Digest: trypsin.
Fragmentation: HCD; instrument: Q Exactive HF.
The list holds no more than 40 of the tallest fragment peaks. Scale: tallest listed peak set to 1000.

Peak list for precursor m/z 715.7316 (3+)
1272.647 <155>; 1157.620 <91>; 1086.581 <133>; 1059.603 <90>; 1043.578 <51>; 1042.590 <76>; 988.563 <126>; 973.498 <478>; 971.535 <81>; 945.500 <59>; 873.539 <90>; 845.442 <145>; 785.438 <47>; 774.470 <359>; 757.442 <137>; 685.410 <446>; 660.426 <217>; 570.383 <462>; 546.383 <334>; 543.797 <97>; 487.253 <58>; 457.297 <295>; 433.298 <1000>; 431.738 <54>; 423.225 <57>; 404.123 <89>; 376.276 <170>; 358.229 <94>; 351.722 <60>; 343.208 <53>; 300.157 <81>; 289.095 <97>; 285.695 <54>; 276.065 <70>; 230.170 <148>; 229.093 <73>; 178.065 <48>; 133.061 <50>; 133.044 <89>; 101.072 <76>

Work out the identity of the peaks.
mz,ion
376.28,y(1)
433.30,y(2)
546.38,y(3)
660.43,y(4)
774.47,y(5)
873.54,y(6)
988.56,y(7)
1059.60,y(8)
358.23,b(1)
457.30,b(2)
570.38,b(3)
685.41,b(4)
845.44,b(5)
973.50,b(6)
1086.58,b(7)
1157.62,b(8)
1272.65,b(9)
757.44,y(5)-17
971.54,y(7)-17
945.50,a(6)
229.09,internal NN
276.07,internal DC[+57.0215]
289.10,internal C[+57.0215]Q
300.16,internal LAD
404.12,internal DC[+57.0215]Q
101.07,Imm-Q
133.04,Imm-C(cam)
230.17,intact tag

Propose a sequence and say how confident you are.
[+229.1629]-QVIDC[+57.0215]QLADVNNLGK[+229.1629] (confident, 99%)